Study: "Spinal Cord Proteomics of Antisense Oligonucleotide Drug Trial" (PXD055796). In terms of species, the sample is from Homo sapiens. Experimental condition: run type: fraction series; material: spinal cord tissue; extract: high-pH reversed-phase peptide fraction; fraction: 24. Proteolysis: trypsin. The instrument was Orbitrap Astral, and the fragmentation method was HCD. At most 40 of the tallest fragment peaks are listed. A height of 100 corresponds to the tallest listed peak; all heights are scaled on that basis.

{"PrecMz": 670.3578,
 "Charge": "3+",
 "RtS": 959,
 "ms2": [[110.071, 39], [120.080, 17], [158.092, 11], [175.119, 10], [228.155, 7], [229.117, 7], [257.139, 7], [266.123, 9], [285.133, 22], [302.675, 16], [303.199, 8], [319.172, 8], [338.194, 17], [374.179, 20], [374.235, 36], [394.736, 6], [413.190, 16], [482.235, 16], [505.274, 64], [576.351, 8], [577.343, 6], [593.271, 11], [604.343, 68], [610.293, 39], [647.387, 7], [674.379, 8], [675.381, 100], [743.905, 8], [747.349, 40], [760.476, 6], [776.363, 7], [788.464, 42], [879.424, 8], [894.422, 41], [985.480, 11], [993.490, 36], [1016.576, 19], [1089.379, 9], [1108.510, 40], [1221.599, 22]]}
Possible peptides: unidentified